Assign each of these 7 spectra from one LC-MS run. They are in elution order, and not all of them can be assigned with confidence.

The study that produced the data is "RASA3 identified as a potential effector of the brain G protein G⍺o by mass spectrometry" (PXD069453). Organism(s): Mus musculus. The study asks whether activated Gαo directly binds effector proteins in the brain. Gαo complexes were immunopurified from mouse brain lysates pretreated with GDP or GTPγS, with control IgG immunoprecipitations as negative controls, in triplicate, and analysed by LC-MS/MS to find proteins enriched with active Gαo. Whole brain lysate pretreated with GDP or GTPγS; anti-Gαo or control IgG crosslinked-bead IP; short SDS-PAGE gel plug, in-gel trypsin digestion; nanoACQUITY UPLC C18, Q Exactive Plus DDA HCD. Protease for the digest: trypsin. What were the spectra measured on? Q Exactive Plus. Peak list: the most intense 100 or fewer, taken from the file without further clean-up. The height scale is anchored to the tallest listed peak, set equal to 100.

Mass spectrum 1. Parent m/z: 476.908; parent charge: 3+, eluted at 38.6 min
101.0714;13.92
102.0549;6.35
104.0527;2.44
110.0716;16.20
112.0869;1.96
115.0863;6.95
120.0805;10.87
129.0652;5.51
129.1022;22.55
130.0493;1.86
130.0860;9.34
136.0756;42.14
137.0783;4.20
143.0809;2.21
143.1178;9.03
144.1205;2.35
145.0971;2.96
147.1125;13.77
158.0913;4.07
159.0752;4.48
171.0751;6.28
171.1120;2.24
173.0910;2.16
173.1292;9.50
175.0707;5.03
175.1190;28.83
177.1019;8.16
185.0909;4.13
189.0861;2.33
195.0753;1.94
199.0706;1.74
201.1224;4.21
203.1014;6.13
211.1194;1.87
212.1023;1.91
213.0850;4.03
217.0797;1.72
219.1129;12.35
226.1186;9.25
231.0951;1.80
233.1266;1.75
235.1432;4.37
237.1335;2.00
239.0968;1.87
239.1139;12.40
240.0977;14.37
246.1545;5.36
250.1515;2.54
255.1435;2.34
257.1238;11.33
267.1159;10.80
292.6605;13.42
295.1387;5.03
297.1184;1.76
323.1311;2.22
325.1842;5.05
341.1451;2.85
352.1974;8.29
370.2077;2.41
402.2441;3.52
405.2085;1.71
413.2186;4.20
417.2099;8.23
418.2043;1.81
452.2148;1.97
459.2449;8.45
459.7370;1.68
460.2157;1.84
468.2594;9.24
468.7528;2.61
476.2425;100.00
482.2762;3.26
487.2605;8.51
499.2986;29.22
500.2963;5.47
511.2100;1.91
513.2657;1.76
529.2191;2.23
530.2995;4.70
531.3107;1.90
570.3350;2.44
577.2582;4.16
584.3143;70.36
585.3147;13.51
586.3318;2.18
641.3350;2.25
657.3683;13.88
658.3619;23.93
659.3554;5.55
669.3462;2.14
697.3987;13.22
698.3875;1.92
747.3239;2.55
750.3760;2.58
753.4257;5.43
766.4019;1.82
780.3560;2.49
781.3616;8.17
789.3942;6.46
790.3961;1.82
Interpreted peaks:
mz,ion
175.1190,y1
402.2441,y3
499.2986,y4
250.1515,y4^2+
570.3350,y5
657.3683,y6
231.0951,b2
158.0913,y1-17
482.2762,y4-17
641.3350,y12-18^2+
213.0850,b2-18
341.1451,b3-18
529.2191,b5-18
102.0549,a1
203.1014,a2
101.0714,imm Q
112.0869,imm R-17
Possible peptides:
1. ETQSTPQSAPQVR (confident)

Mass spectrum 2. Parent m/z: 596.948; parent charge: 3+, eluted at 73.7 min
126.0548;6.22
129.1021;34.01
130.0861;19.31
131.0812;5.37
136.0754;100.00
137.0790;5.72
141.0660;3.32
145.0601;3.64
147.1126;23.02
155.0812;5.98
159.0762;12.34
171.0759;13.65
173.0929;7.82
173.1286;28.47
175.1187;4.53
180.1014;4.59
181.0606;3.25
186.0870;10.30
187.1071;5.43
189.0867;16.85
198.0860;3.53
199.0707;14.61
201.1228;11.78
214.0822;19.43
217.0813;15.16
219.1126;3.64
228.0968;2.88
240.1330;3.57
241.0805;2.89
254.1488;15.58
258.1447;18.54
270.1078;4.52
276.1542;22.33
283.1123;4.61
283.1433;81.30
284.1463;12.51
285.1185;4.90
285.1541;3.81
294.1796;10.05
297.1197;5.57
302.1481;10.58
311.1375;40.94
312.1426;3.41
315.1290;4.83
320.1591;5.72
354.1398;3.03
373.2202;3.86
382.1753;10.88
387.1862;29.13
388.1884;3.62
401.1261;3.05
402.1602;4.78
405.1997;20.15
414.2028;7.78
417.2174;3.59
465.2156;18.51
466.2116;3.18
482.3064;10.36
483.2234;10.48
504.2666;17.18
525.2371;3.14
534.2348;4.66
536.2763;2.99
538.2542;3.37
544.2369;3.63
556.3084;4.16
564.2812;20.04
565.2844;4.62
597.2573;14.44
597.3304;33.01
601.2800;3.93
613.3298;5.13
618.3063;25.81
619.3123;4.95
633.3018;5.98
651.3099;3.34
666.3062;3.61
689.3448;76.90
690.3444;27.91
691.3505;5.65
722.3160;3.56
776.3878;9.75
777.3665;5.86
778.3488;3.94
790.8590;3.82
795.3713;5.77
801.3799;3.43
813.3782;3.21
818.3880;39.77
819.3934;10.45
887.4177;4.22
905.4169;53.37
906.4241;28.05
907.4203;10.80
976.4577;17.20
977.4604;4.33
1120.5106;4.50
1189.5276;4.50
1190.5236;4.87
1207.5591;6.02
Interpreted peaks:
mz,ion
147.1126,y1
276.1542,y2
405.1997,y3
504.2666,y4
618.3063,y5
689.3448,y6
818.3880,y7
905.4169,y8
976.4577,y9
1120.5106,y11
311.1375,b2
382.1753,b3
483.2234,b4
813.3782,b8
129.1021,y1-18
130.0861,y1-17
258.1447,y2-18
387.1862,y3-18
601.2800,y5-17
887.4177,y8-18
1189.5276,y12-18
1190.5236,y12-17
465.2156,b4-18
564.2812,b5-18
651.3099,b6-18
795.3713,b8-18
283.1433,a2
131.0812,SA-28 internal
141.0660,SA-18 internal
145.0601,SG internal
155.0812,AT-18 internal
159.0762,SA internal
173.0929,AT internal
173.1286,TV-28 internal
186.0870,AN internal
187.1071,VS internal
189.0867,SE-28 internal
199.0707,SE-18 internal
201.1228,TV internal
217.0813,SE internal
219.1126,FA internal
285.1541,ANV internal
297.1197,EAN-18 internal
302.1481,FAT-18 internal
315.1290,EAN internal
320.1591,FAT internal
402.1602,SEAN internal
136.0754,imm Y
137.0790,imm Y isotope
284.1463,a2 isotope
312.1426,b2 isotope
388.1884,y3-18 isotope
565.2844,b5-18 isotope
619.3123,y5 isotope
690.3444,y6 isotope
691.3505,y6 2nd isotope
819.3934,y7 isotope
906.4241,y8 isotope
907.4203,y8 2nd isotope
977.4604,y9 isotope
Possible peptides:
1. YFATVSGSASEANVEEK (confident)

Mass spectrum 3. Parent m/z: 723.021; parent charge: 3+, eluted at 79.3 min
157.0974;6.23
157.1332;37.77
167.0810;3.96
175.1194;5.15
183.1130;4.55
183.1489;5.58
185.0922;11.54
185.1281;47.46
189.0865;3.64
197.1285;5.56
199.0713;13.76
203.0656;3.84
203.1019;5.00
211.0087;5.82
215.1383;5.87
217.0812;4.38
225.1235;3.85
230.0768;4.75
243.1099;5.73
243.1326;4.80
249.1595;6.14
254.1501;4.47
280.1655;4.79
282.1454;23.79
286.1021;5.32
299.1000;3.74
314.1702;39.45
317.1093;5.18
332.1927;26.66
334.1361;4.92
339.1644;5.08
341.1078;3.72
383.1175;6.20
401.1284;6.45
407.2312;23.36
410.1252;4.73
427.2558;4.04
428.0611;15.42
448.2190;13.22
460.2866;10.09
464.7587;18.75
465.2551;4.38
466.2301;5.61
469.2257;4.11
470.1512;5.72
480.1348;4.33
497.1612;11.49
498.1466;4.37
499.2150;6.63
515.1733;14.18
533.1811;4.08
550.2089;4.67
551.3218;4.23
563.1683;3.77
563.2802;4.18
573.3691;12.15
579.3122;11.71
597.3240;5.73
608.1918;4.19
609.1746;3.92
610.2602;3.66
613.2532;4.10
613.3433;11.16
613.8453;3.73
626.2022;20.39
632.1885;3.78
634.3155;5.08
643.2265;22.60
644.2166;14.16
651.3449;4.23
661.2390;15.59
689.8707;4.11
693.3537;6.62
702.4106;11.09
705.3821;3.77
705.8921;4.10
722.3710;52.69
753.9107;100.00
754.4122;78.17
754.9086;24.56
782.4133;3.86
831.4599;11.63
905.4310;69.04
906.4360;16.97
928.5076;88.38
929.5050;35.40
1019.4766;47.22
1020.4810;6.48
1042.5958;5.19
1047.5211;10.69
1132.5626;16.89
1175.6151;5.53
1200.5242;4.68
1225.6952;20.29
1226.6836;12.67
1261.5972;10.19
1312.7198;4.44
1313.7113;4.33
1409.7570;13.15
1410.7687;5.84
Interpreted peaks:
mz,ion
332.1927,y3
460.2866,y4
573.3691,y5
702.4106,y6
831.4599,y7
928.5076,y8
464.7587,y8^2+
613.3433,y11^2+
1312.7198,y12
1409.7570,y13
705.3821,y13^2+
753.9107,y14^2+
217.0812,b2
533.1811,b5
661.2390,b6
407.2312,y7-18^2+
199.0713,b2-18
286.1021,b3-18
401.1284,b4-18
515.1733,b5-18
643.2265,b6-18
644.2166,b6-17
189.0865,a2
157.0974,PS-28 internal
167.0810,PS-18 internal
185.0922,PS internal
203.0656,SD internal
215.1383,EL-28 internal
225.1235,EL-18 internal
230.0768,DN internal
243.1099,NQ internal
243.1326,EL internal
282.1454,PPS internal
299.1000,SDN-18 internal
317.1093,SDN internal
466.2301,PPSPS internal
469.2257,LPEE internal
579.3122,PPSPSL internal
597.3240,PEELK internal
613.8453,y11^2+ isotope
754.4122,y14^2+ isotope
754.9086,y14^2+ 2nd isotope
929.5050,y8 isotope
1410.7687,y13 isotope
Possible peptides:
1. ESSDNQPPSPSLPEELKGQK (confident)

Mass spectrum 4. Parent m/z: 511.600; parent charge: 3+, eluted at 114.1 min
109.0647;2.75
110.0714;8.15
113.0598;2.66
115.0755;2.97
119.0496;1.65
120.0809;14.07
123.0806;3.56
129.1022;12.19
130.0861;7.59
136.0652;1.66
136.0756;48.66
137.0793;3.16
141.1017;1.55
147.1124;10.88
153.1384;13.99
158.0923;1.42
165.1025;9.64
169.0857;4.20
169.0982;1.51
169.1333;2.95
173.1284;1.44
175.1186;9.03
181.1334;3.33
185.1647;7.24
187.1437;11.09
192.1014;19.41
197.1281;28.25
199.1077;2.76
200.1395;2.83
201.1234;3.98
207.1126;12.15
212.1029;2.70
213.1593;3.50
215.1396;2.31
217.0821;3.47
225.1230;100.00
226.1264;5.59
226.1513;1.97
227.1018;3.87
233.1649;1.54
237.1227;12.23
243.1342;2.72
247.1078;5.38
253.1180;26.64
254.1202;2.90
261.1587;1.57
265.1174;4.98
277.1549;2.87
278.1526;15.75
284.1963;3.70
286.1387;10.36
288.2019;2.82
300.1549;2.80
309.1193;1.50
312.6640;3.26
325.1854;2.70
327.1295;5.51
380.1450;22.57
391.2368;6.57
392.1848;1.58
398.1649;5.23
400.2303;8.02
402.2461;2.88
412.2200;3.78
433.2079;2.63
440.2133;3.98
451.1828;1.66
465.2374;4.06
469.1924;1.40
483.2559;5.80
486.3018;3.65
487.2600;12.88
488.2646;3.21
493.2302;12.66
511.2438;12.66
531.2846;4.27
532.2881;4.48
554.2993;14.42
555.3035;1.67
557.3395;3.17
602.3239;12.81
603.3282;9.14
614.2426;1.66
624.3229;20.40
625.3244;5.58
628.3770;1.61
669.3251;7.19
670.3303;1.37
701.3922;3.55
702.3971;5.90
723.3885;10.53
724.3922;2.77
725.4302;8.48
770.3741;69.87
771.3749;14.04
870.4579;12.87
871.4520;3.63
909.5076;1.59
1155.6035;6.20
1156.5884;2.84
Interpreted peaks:
mz,ion
175.1186,y1
400.2303,y3
487.2600,y4
624.3229,y5
312.6640,y5^2+
723.3885,y6
870.4579,y7
265.1174,b2
158.0923,y1-17
247.1078,b2-18
237.1227,a2
286.1387,IGD internal
433.2079,GDIF internal
110.0714,imm H
120.0809,imm F
136.0756,imm Y
137.0793,imm Y isotope
488.2646,y4 isotope
625.3244,y5 isotope
724.3922,y6 isotope
Possible peptides:
1. YTIGDIFVHSPQR (confident)
Likely also present: VTDDGVELVAENLR/3 at m/z 510.60, with b2 201.1234, y2 288.2019, y3 402.2461, y4 531.2846, y5 602.3239, y6 701.3922

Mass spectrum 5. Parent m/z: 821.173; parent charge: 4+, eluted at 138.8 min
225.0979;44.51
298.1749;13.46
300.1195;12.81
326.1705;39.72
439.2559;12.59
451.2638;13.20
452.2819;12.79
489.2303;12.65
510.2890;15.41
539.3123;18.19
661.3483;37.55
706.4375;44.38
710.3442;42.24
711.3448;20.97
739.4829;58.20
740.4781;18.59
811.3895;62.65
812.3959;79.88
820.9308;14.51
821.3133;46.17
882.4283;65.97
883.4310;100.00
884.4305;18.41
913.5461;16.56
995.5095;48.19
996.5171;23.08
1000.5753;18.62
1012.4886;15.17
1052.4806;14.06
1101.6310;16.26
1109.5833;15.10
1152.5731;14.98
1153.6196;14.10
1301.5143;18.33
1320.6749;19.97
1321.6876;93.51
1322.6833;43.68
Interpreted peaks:
mz,ion
739.4829,y7
913.5461,y9
1000.5753,y10
1101.6310,y11
225.0979,b2
710.3442,b7
811.3895,b8
298.1749,PSL internal
711.3448,b7 isotope
Possible peptides:
1. SHPSLSTTNQQMSPIIQSVGSTSSSPALLGIR (tentative)

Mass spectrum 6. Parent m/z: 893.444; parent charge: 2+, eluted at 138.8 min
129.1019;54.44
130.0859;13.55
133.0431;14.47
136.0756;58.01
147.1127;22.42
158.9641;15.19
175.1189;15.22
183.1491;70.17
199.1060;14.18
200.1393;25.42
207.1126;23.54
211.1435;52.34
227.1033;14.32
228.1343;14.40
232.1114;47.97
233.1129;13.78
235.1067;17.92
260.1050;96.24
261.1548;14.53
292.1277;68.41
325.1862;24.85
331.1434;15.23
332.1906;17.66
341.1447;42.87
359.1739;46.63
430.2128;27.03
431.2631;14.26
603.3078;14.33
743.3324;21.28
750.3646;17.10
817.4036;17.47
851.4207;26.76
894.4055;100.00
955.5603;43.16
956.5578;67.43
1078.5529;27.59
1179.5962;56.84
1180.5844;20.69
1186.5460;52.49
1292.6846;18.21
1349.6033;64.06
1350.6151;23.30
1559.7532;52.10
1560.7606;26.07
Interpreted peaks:
mz,ion
147.1127,y1
261.1548,y2
332.1906,y3
431.2631,y4
603.3078,y6
750.3646,y7
851.4207,y8
1078.5529,y10
1179.5962,y11
1292.6846,y12
235.1067,b2
292.1277,b3
129.1019,y1-18
130.0859,y1-17
207.1126,a2
260.1050,AGM internal
331.1434,AGMA internal
136.0756,imm Y
Possible peptides:
1. YAGMALTNLTFGDVANK (confident)

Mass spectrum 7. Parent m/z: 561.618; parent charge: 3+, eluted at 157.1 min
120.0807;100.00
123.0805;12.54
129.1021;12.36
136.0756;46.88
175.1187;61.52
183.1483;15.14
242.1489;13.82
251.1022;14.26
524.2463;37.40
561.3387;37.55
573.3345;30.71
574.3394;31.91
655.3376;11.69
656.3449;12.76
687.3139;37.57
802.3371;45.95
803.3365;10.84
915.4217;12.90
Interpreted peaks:
mz,ion
175.1187,y1
524.2463,y4
687.3139,y5
802.3371,y6
915.4217,y7
242.1489,b2
655.3376,b6
120.0807,imm F
136.0756,imm Y
803.3365,y6 isotope
Possible peptides:
1. LQVGQELIDYFSDR (confident)